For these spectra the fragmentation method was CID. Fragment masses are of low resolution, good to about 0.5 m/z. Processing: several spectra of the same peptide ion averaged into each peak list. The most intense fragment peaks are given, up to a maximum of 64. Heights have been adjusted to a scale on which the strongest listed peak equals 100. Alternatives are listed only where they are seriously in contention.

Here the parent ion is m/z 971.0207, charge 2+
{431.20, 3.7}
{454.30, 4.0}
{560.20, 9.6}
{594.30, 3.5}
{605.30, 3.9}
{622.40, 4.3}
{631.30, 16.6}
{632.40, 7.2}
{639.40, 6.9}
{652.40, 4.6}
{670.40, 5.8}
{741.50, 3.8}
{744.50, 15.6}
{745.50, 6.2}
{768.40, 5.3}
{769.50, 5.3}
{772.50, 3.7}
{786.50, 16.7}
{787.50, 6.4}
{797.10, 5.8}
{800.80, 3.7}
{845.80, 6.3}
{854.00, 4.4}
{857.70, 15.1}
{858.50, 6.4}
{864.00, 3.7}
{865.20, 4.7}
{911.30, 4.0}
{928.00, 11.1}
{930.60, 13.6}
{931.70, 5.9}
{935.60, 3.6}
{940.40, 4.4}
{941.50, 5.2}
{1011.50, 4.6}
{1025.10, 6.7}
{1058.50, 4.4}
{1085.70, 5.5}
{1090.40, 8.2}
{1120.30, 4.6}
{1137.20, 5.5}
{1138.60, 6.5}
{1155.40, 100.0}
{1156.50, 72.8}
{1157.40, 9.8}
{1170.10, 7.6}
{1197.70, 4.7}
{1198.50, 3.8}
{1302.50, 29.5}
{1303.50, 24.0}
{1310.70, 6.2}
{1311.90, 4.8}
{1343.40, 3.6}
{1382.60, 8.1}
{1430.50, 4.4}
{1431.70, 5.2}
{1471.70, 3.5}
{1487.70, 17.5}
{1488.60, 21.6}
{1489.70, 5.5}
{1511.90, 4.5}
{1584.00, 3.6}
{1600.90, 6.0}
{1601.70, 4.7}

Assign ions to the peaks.
431.20 = y4, 560.20 = y5 +E, 631.30 = y6 +A, 930.60 = y8 +WL, 1058.50 = y9 +Q, 1155.40 = y10 +P, 1302.50 = y11 +F, 1487.70 = y13 +GQ, 1600.90 = y14 +L, 857.70 = y15^2+ +L, 454.30 = b4, 639.40 = b6 +GQ, 786.50 = b7 +F, 1011.50 = b9 +PQ, 1197.70 = b10 +W, 1310.70 = b11 +L, 1138.60 = y10-NH3, 622.40 = b6-NH3, 768.40 = b7-H2O, 769.50 = b7-NH3, 744.50 = y7 or y13^2+, 632.40 = y6 isotope, 787.50 = b7 isotope, 931.70 = y8 isotope, 1156.50 = y10 isotope, 1198.50 = b10 isotope, 1303.50 = y11 isotope

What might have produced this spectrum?
VQLLGQFPQWLAENAAR
Probability: 99%

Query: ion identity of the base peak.
The peak at m/z 1155.40 is assigned to y10, which represents the last 10 residues (PQWLAENAAR), charge 1+.

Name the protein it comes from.
tRNA-dihydrouridine(16) synthase (dusC, P33371), residues 67 to 83.